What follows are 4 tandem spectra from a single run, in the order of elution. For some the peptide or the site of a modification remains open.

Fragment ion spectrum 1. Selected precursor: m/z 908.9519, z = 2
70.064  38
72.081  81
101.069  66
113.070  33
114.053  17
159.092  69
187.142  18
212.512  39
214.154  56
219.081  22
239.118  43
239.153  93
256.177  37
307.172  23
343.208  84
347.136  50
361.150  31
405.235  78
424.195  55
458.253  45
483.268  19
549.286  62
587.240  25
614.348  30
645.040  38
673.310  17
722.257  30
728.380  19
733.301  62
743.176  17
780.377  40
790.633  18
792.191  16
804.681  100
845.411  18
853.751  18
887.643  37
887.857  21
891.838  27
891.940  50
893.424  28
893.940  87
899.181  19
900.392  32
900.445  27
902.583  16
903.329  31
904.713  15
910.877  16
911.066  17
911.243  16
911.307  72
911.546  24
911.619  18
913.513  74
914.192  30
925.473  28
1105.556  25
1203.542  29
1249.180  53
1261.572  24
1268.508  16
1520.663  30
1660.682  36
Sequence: not identified

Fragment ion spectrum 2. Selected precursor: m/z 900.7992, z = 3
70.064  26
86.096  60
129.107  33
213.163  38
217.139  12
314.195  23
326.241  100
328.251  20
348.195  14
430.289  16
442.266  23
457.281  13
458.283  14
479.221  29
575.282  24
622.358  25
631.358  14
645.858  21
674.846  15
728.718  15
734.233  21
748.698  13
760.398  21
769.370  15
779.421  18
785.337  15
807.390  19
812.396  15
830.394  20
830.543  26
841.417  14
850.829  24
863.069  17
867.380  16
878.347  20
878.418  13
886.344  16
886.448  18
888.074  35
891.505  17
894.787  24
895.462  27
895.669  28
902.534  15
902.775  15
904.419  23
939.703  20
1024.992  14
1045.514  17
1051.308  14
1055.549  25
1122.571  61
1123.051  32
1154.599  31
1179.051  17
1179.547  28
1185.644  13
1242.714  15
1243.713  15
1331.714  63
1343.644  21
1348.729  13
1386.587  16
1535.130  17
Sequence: IVLMPVHTDADIDKIQLEIQAGSR and a calcium ion in place of two protons (+37.947 Da), position not fixed by the fragments (0.40); alternatively anything else (0.60)
Identified fragments:
70.064 → Imm-P
86.096 → Imm-L/I
213.163 → b(2)+
326.241 → b(3)+
457.281 → b(4)+
631.358 → y(6)+
760.398 → y(7)+
812.396 → y(14)++
841.417 → b(15)-H2O++
891.505 → b(8)+
894.787 → precursor-H2O+++
1122.571 → y(20)++
1179.051 → y(21)-H2O++
1179.547 → y(21)-NH3++
1242.714 → y(11)+
1243.713 → y(11)+ 13C
1343.644 → b(12)+

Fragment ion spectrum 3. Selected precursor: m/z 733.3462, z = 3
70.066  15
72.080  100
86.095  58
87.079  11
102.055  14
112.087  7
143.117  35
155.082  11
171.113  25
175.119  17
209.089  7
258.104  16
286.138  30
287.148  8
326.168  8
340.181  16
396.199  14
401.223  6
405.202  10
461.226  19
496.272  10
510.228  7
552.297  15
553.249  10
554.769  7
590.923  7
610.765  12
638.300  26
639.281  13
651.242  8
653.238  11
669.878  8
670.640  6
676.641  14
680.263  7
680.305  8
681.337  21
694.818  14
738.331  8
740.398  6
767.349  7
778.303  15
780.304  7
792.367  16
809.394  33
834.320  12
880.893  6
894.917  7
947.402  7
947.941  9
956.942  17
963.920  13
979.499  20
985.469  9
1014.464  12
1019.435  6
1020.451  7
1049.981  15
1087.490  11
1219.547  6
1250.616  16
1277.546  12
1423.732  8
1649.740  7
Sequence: unknown

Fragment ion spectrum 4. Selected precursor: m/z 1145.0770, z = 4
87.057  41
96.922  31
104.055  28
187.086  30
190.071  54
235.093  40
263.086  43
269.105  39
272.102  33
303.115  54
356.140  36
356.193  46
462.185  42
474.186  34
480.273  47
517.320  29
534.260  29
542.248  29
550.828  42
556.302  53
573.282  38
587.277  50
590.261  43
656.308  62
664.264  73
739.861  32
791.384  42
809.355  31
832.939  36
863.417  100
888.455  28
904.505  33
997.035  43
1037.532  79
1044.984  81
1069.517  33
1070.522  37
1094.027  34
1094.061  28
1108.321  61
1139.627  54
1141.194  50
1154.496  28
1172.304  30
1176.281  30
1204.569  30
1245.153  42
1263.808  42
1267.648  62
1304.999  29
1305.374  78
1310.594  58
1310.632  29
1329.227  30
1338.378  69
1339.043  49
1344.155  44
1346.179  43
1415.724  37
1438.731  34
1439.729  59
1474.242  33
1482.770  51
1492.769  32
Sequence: MMAC(cam)AVIFETRPALALITTIANVAMKESNMQVASFVYSHMK via the M+2 peak (0.90)
Formula: C201H328N52O57S6
Explained intensity: 31%
Backbone bonds with an ion: 12 of 40
Identified fragments:
87.057 → Imm-N
104.055 → Imm-M
235.093 → a(2)+
263.086 → b(2)+
303.115 → int. AC(cam)A
356.140 → int. SHM
356.193 → int. ANVA
664.264 → b(6)+
739.861 → b(13)++
791.384 → y(21)+++
888.455 → b(16)++
1037.532 → b(19)-NH3++
1069.517 → y(9)+
1070.522 → y(9)+ 13C
1094.027 → y(19)++
1094.061 → b(20)-NH3++
1154.496 → b(10)+
1310.594 → b(11)+
1344.155 → y(24)++
1474.242 → b(27)++
1492.769 → y(27)++

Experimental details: Proteins were cut into peptides with trypsin. The spectra were recorded with CID fragmentation.